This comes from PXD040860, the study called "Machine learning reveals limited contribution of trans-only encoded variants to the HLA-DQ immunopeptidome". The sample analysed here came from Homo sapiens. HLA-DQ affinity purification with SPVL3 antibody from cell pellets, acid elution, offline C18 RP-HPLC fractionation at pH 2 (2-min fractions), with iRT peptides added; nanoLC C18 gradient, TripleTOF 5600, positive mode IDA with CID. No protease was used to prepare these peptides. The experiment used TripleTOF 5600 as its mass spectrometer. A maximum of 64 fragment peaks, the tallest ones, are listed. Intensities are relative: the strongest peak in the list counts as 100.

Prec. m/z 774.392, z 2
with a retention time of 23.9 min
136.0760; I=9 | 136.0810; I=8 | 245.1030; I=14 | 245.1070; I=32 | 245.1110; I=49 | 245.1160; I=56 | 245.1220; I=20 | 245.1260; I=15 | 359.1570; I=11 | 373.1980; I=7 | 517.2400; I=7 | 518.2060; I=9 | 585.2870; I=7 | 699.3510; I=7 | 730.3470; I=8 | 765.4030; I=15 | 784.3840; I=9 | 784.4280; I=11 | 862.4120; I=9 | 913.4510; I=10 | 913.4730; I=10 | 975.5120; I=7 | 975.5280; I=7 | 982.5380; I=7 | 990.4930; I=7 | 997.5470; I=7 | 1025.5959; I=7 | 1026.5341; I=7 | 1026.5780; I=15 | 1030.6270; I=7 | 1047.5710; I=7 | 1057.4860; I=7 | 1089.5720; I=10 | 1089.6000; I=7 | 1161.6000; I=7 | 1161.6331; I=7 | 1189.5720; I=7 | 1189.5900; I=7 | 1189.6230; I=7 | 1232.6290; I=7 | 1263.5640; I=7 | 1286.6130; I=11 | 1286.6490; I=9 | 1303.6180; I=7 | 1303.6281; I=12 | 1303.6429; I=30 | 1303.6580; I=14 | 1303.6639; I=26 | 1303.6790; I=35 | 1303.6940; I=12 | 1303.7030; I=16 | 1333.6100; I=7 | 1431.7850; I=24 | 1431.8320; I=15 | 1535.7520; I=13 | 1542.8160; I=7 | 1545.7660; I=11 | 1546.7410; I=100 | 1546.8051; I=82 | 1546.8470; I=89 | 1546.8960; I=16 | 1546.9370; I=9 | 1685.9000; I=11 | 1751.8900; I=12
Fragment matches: y2 at 245.11, y3 at 359.16, b8 at 784.43, b9 at 913.47, b10 at 1026.53, b11 at 1189.62, b12 at 1303.66, b12-NH3 at 1286.61, a11 at 1161.63, precursor-H2O++ at 765.40, immonium Y at 136.08
Suggested sequence: VDVKGIGDELYNPE (probable, 90%)
Calculated monoisotopic mass: 1546.7515 Da | Explained intensity: 15% | Bonds covered: 5 of 13 | Protein's organism: Homo sapiens | Order taken from the database: V1-D8, P13-E14